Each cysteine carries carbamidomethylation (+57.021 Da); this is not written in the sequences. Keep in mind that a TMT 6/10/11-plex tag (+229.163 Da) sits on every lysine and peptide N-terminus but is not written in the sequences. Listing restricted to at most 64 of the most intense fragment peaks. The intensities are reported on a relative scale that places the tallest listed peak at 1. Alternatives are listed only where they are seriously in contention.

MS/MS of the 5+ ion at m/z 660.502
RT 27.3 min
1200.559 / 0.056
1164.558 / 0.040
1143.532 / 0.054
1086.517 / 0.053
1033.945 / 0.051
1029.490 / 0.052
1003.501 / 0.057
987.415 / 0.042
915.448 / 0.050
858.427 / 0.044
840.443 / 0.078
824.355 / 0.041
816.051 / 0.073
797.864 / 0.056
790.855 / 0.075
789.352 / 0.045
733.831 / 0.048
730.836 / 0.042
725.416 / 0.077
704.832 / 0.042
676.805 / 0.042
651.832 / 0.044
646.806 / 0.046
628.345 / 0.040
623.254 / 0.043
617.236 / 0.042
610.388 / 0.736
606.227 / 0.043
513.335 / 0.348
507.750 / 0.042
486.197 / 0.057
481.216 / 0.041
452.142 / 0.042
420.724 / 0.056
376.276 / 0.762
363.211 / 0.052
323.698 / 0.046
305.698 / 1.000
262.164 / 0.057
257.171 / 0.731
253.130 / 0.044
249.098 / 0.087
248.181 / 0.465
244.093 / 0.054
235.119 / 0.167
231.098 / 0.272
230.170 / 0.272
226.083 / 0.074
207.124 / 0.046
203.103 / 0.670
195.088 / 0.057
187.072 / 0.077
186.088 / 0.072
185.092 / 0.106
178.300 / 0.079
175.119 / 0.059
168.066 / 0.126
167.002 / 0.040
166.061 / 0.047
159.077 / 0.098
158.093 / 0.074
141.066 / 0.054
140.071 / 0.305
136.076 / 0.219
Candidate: TENAGDQHGGGGGGGSGAAGGGGGENYDDPHK (60%) / anything else (40%)
Observed mass: 3297.474 Da
Peak annotations: 136.076 Imm-Y, 158.093 int(NA-CO), 159.077 int(GE-CO), 186.088 int(NA), 187.072 int(GE), 195.088 int(HG), 207.124 int(PH-CO), 226.083 int(EN-H2O), 230.170 tag ion, 235.119 int(PH), 244.093 int(EN), 257.171 y2^2+, 305.698 y3^2+, 363.211 y4^2+, 376.276 y1, 420.724 y5^2+, 513.335 y2, 610.388 y3, 725.416 y4, 840.443 y5, 1003.501 y6

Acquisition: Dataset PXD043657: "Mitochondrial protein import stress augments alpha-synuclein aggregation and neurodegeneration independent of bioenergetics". The sample was sourced from Mus musculus. Sample conditions: material: spinal cord, Triton X-100 insoluble fraction; extract: 0.5% Triton X-100 insoluble fraction. enzyme=trypsin. Instrument | Orbitrap Fusion Lumos.